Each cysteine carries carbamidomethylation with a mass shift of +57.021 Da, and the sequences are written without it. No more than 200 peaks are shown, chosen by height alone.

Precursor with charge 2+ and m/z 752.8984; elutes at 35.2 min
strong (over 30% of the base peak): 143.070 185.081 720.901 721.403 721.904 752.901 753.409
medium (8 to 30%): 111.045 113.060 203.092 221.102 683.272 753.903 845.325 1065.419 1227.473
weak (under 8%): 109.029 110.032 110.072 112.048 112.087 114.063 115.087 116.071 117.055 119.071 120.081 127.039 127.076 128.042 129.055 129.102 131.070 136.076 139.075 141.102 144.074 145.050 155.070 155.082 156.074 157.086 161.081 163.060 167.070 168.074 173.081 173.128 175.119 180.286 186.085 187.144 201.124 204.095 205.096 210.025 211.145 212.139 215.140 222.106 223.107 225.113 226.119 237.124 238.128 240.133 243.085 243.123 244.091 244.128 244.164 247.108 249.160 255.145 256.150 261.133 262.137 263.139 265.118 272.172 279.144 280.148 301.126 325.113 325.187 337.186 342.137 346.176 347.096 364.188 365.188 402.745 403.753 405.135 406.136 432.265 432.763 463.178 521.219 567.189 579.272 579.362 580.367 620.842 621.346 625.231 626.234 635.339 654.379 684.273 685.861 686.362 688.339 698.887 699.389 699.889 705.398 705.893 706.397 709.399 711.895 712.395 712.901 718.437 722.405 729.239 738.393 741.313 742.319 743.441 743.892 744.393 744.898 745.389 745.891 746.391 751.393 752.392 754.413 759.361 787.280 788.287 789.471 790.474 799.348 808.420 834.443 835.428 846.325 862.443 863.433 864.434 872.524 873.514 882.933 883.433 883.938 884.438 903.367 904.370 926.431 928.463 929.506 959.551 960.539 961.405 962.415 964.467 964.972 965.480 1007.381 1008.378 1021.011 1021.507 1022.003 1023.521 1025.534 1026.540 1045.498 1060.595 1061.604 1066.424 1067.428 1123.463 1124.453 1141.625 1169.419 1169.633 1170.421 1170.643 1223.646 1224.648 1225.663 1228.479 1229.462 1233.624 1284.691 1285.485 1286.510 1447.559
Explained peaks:
y1 175.119
y2 272.172
y5 579.362
y7++ 403.753
y10 1141.625
b2 201.124
b3 364.188
b11 1233.624
y2-NH3 255.145
y6-NH3 718.437
y7-NH3 789.471
b3-H2O 346.176
b8-CH4SO 862.443
b11-CH4SO 1169.633
a2 173.128
prec-CH4SO++ 720.901
prec-H2O++ 743.892
prec++ 752.901
imm. R-NH3 112.087
imm. Y 136.076
y2-NH3 iso1 256.150
b3 iso1 365.188
y5 iso1 580.367
prec-CH4SO++ iso1 721.403
prec-CH4SO++ iso2 721.904
prec-CH4SO++ iso3 722.405
prec-H2O++ iso1 744.393
prec-H2O++ iso2 744.898
prec++ iso1 753.409
y7-NH3 iso1 790.474
b11-CH4SO iso1 1170.643
Plausible peptides: {"SLYTSM(ox)ARPPLPR": "probable"}
Modified residues: oxidation on M6 | Molecular formula: C66H109N19O19S | Theoretical neutral mass: 1503.7868 Da | Explained intensity: 42% | Bonds covered: 6 of 12 | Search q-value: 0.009 | Protein match: Unconventional myosin-Ie (MYO1E, Q12965) | Residues: 987-999 | Species: Homo sapiens | Precursor neutral mass: 1503.782 Da | Order not fixed by the main ion series: S1-L2, T4-M6, A7-R8, P9-L11

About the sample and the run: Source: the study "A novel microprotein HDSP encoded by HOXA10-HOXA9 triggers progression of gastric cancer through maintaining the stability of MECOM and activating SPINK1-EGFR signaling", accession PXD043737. Species: Homo sapiens. Digestion of the proteins employed trypsin. These are HCD spectra acquired on Q Exactive HF.